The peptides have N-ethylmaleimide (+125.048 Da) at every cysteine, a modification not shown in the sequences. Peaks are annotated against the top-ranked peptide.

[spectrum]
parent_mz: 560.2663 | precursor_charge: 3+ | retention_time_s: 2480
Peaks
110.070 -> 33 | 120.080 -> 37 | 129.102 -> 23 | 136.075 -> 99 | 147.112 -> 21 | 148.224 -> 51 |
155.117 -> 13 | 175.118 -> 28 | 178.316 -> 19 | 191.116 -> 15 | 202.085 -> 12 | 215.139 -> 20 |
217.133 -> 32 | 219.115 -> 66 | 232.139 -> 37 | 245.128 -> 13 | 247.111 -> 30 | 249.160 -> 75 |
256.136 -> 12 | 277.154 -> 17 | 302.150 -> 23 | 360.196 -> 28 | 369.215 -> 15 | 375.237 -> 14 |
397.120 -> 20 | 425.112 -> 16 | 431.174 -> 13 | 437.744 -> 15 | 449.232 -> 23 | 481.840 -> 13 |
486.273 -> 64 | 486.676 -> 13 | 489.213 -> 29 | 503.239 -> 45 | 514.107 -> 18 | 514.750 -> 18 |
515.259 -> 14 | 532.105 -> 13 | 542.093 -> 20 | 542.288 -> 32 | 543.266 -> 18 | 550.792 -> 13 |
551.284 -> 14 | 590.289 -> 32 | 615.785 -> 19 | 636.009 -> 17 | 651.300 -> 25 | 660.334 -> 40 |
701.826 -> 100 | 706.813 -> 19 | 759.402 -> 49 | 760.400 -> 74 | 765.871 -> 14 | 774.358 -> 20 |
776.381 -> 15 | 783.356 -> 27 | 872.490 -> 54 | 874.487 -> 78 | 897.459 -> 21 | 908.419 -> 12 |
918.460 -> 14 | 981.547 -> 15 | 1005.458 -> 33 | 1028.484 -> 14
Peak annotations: 175.118 is y1 +R | 232.139 is y2 +G | 590.289 is y6 | 760.400 is y8 +GI | 897.459 is y9 +H | 1028.484 is y10 +M | 514.750 is y10^2 | 615.785 is y12^2 +SD | 701.826 is y14^2 +TA | 783.356 is y15^2 +Y | 277.154 is b2 +LY | 449.232 is b4 +TA | 651.300 is b6 +SD | 774.358 is y15-H2O^2 | 360.196 is b3-H2O | 249.160 is a2 | 110.070 is Imm-H | 136.075 is Imm-Y
Best candidate: LYTASDMHGIAATDGR - secure, 99%
Elemental formula: C70H111N21O25S | Calculated mass: 1677.7781 Da | Mass error: -0.6 ppm | Cleavages seen: 9 of 15 | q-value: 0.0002 | Observed mass: 1677.777 Da | Order taken from the database: T3-A4, S5-D6, G9-I10, A11-D14

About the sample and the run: Organisms in this study: Yarrowia lipolytica and Rhodotorula toruloides. Experimental condition: strain: IFO0880; material: cells; method: label-free data-dependent acquisition, Orbitrap Fusion Lumos. Proteins were proteolysed with trypsin. Fragmentation | HCD.